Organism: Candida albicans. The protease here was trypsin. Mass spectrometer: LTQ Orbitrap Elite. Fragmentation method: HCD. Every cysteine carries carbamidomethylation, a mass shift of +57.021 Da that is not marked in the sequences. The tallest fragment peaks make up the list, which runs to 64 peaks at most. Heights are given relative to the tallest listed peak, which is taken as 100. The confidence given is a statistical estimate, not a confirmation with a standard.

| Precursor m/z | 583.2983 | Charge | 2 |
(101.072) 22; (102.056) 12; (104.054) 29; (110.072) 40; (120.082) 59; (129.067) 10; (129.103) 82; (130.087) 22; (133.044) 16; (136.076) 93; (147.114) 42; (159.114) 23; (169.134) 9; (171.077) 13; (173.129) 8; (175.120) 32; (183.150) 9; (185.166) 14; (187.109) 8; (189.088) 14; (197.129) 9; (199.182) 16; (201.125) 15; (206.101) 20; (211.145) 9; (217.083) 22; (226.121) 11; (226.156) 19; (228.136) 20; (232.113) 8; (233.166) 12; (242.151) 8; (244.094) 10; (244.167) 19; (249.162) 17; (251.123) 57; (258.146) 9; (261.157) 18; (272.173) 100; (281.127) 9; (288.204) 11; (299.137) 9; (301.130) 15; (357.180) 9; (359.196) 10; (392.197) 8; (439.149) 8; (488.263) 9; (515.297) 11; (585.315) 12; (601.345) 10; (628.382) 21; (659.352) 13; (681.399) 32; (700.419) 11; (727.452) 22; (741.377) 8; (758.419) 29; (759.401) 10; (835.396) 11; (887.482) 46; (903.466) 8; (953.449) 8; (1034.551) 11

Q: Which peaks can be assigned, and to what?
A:
147.11,y1
359.20,y3
515.30,y4
628.38,y5
727.45,y6
887.48,y7
1034.55,y8
439.15,b3
129.10,y1-18
130.09,y1-17
251.12,a2
104.05,imm M
120.08,imm F
133.04,imm C(cam)

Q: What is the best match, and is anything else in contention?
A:
1. MFCVIRPDK (99%)